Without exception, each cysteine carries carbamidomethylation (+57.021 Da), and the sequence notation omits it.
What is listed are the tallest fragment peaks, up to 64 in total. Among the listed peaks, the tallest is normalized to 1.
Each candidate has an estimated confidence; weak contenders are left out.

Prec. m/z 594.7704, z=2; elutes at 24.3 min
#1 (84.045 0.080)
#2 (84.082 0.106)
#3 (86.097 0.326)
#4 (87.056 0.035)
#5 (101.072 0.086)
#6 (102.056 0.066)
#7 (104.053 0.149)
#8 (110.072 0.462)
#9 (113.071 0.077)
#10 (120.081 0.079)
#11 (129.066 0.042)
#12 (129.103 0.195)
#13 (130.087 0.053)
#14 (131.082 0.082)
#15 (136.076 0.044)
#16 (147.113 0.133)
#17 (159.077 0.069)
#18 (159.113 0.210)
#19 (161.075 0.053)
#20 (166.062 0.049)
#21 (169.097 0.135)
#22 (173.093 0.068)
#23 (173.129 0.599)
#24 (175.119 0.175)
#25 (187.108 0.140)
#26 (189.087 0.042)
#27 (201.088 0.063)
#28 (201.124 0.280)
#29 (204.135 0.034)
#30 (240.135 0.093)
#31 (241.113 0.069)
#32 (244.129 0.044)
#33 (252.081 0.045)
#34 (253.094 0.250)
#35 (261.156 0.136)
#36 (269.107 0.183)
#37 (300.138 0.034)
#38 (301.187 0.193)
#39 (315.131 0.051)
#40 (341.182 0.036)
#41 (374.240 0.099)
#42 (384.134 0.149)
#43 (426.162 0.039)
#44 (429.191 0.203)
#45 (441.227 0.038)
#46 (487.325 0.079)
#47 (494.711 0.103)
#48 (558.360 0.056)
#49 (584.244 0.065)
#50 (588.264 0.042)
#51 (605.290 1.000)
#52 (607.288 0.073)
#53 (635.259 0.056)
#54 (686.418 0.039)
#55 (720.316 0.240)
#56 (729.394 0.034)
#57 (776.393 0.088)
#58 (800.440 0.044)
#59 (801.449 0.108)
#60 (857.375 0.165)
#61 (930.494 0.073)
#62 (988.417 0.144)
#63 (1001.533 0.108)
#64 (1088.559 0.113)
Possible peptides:
* TVMHDPMAMR (confidence 99%)
PTMs: none
Elemental formula: C48H81N15O14S3
Theoretical neutral mass: 1187.5250 Da
Precursor mass error: +1.1 ppm
Precursor neutral mass: 1187.526 Da
Stretches of unproven order: T1-V2, P6-M9
Fragment ions: 175.119 y_1, 605.290 y_5, 720.316 y_6, 857.375 y_7, 429.191 y_7++, 988.417 y_8, 494.711 y_8++, 201.124 b_2, 584.244 b_5, 588.264 y_5-NH3, 173.129 a_2, 241.113 internal MH-CO, 253.094 internal HD, 269.107 internal MH, 300.138 internal PMA, 384.134 internal MHD, 104.053 imm(M), 110.072 imm(H)

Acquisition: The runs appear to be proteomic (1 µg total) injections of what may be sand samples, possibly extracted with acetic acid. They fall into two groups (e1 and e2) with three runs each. Enzyme: trypsin. Fragmentation type: HCD.